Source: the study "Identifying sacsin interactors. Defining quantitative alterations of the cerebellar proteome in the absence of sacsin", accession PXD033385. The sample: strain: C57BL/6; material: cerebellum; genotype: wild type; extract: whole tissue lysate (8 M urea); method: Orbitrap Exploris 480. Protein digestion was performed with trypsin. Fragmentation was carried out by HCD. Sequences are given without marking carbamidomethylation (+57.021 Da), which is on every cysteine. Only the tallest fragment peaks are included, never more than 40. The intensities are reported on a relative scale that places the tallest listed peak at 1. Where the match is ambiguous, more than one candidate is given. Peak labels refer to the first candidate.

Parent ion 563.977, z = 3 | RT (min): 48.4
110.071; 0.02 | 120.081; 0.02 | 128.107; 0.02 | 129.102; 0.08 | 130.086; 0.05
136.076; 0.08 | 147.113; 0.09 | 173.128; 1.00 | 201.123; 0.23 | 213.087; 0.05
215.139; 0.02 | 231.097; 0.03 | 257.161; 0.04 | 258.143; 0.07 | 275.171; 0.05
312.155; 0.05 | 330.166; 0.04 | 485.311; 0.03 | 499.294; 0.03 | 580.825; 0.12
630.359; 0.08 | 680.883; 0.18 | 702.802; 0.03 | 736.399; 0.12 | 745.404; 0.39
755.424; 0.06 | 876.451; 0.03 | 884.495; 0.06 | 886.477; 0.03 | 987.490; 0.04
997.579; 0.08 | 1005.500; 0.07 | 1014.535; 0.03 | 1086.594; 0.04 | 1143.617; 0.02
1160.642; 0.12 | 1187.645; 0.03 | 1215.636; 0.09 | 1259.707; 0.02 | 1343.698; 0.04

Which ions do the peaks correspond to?
y1 147.113, y2 275.171, y4 485.311, y7 884.495, y8 997.579, y8 2+ 499.294, y9 1160.642, y9 2+ 580.825, y10 1259.707, y10 2+ 630.359, y11 2+ 680.883, y12 2+ 745.404, b2 201.123, b3 330.166, y1-H2O 129.102, y1-NH3 130.086, y2-H2O 257.161, y2-NH3 258.143, y9-NH3 1143.617, y12-H2O 2+ 736.399, b3-H2O 312.155, a2 173.128, int. ET-H2O 213.087, int. ET 231.097, immonium Y 136.076

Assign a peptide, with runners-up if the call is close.
SLETVYLERNPLQK
Probability correct: 0.99

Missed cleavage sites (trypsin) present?
The missed-cleavage count is 1, with no cut after R9.

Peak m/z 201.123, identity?
Identity of m/z 201.123: b2 - the first 2 residues (SL), charge 1+.

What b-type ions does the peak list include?
b2 and b3.